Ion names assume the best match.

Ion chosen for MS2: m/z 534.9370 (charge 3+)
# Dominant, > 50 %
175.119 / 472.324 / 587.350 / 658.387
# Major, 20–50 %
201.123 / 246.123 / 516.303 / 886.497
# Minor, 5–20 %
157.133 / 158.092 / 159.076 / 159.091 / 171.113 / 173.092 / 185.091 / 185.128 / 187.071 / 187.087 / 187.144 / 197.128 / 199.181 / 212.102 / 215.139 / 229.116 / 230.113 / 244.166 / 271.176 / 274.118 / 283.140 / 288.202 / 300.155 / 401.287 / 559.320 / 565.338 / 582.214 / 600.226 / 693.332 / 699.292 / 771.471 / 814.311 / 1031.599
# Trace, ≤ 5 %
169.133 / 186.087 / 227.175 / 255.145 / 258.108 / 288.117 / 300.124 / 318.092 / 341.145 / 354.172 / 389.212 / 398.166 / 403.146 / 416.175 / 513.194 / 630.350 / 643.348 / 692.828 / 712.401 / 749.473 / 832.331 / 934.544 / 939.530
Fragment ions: y1 at 175.119, y2 at 288.202, y3 at 401.287, y4 at 472.324, y5 at 587.350, y6 at 658.387, y7 at 771.471, y8 at 886.497, b3 at 230.113, b5 at 416.175, b9 at 832.331, y1-17 at 158.092, y2-17 at 271.176, b3-18 at 212.102, b4-18 at 283.140, b5-18 at 398.166, b6-18 at 513.194, b7-18 at 600.226, b8-18 at 699.292, internal LA-28 at 157.133, internal AD-28 at 159.076, internal AT at 173.092, internal LA at 185.128, internal AD at 187.071, internal LI-28 at 199.181, internal DL-28 at 201.123, internal LI at 227.175, internal DL at 229.116, internal ADA at 258.108, internal TAD at 288.117, internal DLA at 300.155, internal DDS at 318.092, internal TADD at 403.146
Candidate peptides: {"GATADDSVDLADALIR": "99%"}
Mods: none
Calculated mass: 1601.7897 Da
Mass error: -0.3 ppm
Explained intensity: 69%
Source protein: Lipoprotein, putative (SPO3094, Q5LNV9)
Species: Ruegeria pomeroyi
Measured neutral mass: 1601.789 Da
Order taken from the database: G1-T3, A4-D5, D6-V8

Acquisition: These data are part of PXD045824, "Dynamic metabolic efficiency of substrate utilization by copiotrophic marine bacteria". Species in the dataset: Alteromonas macleodii and Ruegeria pomeroyi DSS-3. Sample details: strain: DSS-3; material: cells; medium: acetate. The protease here was trypsin. Note that the instrument was Orbitrap Fusion.